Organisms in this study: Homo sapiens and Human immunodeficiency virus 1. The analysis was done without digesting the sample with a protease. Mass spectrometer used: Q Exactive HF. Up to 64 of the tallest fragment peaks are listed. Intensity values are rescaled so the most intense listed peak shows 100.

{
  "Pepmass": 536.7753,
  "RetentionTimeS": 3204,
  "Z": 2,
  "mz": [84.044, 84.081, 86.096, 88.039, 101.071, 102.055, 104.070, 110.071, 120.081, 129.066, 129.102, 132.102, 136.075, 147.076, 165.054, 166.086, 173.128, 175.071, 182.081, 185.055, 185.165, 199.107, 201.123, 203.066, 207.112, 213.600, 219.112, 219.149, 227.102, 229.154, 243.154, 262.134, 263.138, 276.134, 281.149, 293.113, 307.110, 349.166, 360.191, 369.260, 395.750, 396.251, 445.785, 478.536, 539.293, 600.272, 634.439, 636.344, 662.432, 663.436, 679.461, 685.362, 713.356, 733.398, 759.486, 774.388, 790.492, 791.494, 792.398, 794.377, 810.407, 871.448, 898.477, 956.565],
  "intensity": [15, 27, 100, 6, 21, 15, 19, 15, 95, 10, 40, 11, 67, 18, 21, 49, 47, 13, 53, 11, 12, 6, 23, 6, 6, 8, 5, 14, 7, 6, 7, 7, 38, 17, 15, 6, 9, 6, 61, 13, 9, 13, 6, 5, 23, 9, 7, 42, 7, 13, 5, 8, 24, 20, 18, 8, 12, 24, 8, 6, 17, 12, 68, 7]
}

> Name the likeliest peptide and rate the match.
SSPGRDLPPF (0.98)

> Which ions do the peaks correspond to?
86.096,imm(L/I)
88.039,imm(D)
120.081,imm(F)
147.076,a2
166.086,y1
175.071,b2
263.138,y2
360.191,y3
539.293,int PGRDL
600.272,b6
636.344,int PGRDLP
685.362,a7
713.356,b7
792.398,b8-H2O
810.407,b8
898.477,y8

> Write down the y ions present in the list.
y1, y2, y3 and y8.

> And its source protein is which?
DNA replication licensing factor MCM2 (MCM2, P49736, Homo sapiens), residues 40 to 49.